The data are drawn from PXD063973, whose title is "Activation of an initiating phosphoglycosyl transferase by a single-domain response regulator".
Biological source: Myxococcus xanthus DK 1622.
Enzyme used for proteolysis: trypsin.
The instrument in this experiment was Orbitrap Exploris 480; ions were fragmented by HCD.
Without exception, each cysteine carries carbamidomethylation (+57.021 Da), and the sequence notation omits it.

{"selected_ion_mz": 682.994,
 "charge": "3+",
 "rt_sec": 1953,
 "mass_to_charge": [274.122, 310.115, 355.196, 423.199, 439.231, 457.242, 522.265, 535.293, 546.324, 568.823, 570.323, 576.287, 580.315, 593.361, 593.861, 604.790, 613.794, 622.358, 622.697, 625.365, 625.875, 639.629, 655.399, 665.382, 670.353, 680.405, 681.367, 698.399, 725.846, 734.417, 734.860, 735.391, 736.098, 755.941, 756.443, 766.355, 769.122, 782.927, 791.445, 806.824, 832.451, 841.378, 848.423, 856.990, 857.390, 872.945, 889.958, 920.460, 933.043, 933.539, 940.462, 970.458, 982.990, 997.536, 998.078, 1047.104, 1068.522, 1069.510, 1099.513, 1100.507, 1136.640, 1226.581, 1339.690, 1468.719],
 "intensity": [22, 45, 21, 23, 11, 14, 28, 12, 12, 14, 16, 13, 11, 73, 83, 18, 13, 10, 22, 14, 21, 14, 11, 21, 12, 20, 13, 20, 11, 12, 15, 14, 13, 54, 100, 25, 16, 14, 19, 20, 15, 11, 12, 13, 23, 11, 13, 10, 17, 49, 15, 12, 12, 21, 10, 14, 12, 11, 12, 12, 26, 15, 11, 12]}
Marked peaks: 580.32 [b5], 681.37 [b6], 841.38 [b7], 940.46 [b8], 1068.52 [b10], 1226.58 [b12], 613.79 [b12^2+], 1339.69 [b13], 670.35 [b13^2+], 1468.72 [b14], 734.86 [b14^2+], 857.39 [b17^2+], 576.29 [b11-18^2+], 604.79 [b12-18^2+], 725.85 [b14-18^2+]
Proposed sequence: LTDHLTCVGATGLEMGGFAP
Match probability: 90%
Calculated monoisotopic mass: 2045.9550 Da; Backbone bonds with an ion: 9 of 19; Protein match: NADH-quinone oxidoreductase subunit D (nuoD, Q1D8S7); Protein positions: 132-151; Neutral mass: 2045.960 Da; Specificity: one end was not made by the enzyme; Residues whose order the peaks leave open: L1-L5, G9-A10, T11-G12, M15-G17, F18-P20